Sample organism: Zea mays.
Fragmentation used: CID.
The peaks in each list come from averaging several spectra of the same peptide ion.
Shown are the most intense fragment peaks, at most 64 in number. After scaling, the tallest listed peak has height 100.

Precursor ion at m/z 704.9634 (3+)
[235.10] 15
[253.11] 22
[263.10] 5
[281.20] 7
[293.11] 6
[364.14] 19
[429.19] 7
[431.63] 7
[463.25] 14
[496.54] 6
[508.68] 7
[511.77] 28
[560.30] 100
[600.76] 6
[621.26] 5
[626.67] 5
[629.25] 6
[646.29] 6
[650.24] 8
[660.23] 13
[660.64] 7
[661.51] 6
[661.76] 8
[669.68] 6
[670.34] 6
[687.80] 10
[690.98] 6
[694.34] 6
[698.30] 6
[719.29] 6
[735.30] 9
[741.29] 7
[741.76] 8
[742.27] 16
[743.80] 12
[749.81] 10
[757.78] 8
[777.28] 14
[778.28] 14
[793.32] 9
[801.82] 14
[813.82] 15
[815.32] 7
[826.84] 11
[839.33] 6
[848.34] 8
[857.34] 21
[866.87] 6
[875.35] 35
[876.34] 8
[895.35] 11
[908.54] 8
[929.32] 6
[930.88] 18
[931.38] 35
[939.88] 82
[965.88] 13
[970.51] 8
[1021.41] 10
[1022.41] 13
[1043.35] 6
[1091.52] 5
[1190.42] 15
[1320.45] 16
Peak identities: 253.11 y2; 463.25 y4; 560.30 y5; 801.82 y13(2+); 875.35 y14(2+); 939.88 y15(2+); 1021.41 y16(2+); 235.10 b2; 364.14 b3; 777.28 b12(2+); 930.88 b15(2+); 670.34 y6-H2O; 735.30 y12-H2O(2+); 793.32 y13-NH3(2+); 931.38 y15-NH3(2+); 965.88 b16-NH3(2+); 263.10 internal FD; 293.11 internal YE
Top candidate: AYEFDDYC[+57.0215]HSHQPPISF
Confidence: high
Formula: C96H125N23O30S
Cleavages seen: 7 of 16
Order not shown by the fragments: D5-Q12, P14-I15, S16-F17